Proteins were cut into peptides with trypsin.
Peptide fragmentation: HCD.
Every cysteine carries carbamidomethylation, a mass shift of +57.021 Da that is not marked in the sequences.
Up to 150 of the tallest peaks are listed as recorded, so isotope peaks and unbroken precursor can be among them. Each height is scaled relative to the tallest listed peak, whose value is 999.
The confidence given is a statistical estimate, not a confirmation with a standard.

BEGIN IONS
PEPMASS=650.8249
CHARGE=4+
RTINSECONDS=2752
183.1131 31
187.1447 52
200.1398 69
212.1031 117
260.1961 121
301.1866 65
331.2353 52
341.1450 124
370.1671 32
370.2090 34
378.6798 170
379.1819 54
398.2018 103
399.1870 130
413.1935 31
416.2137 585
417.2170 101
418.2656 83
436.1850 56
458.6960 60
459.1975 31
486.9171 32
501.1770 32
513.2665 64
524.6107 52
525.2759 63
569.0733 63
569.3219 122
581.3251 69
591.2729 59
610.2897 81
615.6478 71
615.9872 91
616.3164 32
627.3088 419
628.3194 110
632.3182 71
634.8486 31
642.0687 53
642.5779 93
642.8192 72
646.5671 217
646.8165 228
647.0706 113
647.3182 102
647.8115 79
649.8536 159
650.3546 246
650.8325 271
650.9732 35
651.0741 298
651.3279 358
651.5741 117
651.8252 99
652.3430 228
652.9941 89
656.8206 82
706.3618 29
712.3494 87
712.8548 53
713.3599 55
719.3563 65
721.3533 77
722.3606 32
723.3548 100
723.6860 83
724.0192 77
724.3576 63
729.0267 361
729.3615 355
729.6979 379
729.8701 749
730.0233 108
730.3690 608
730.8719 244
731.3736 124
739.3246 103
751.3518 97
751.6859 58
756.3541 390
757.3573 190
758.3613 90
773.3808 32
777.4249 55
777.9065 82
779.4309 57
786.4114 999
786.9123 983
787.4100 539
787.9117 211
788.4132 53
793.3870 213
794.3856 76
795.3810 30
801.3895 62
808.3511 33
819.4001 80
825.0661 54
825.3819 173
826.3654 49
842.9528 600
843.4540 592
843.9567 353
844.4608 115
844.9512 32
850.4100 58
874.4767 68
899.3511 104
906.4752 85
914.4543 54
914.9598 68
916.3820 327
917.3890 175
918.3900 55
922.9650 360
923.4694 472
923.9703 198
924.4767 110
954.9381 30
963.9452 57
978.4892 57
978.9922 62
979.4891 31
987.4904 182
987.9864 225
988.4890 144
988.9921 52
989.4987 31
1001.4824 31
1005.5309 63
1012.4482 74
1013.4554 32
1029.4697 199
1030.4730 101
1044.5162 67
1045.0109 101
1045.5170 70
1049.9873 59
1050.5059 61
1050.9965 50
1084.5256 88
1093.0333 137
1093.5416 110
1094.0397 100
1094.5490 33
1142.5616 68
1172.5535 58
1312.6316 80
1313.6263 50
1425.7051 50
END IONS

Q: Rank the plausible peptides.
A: {"KATDPNECIICHRVLSCQSALK": "secure, 99%"}

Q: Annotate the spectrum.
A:
ion	m/z
y2	260.20
y3	331.24
y4	418.27
y6	706.36
y7	793.39
y8	906.48
y9	1005.53
y10++	581.33
y12++	729.87
y12+++	486.92
y13++	786.41
y13+++	524.61
y14++	842.95
y15++	922.97
y15+++	615.65
y16++	987.49
y17++	1044.52
y18++	1093.03
y18+++	729.03
b2	200.14
b3	301.19
b4	416.21
b5	513.27
b6	627.31
b7	756.35
b7++	378.68
b8	916.38
b8++	458.70
b9	1029.47
b10	1142.56
b16+++	632.32
y12-NH3++	721.35
y13-NH3++	777.91
y15-NH3++	914.45
y16-H2O++	978.49
y18-NH3++	1084.53
b2-NH3	183.11
b4-H2O	398.20
b4-NH3	399.19
b6-NH3	610.29
b7-NH3	739.32
b7-NH3++	370.17
b8-NH3	899.35
b9-NH3	1012.45
p-NH3++++	646.57
internal PN	212.10
internal PNE	341.15
internal PNEC	501.18
b7++ 13C	379.18
b4 13C	417.22
b8++ 13C	459.20
y15+++ 13C	615.99
y15+++ 13C2	616.32
p-NH3++++ 13C	646.82
p-NH3++++ 13C2	647.07
p-NH3++++ 13C3	647.32
y18+++ 13C	729.36
y18+++ 13C2	729.70
y12++ 13C	730.37
y12++ 13C2	730.87
y12++ 13C3	731.37
b7 13C	757.36
b7 13C2	758.36
y13++ 13C	786.91
y13++ 13C2	787.41
y13++ 13C3	787.91
y7 13C	794.39
y14++ 13C	843.45
y14++ 13C2	843.96
y14++ 13C3	844.46
y15-NH3++ 13C	914.96
b8 13C	917.39
b8 13C2	918.39
y15++ 13C	923.47
y15++ 13C2	923.97
y15++ 13C3	924.48
y16-H2O++ 13C	978.99
y16-H2O++ 13C2	979.49
y16++ 13C	987.99
y16++ 13C2	988.49
y16++ 13C3	988.99
b9-NH3 13C	1013.46
b9 13C	1030.47
y17++ 13C	1045.01
y17++ 13C2	1045.52
y18++ 13C	1093.54
y18++ 13C2	1094.04
y18++ 13C3	1094.55

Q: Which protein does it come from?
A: Sal-like protein 1 (SALL1, Q9NSC2), residues 701 to 722.

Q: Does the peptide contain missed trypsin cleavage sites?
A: 2 skipped, after K1 and R13.

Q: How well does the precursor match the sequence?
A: That is an error of +1.4 ppm, since the calculated m/z is 650.8240.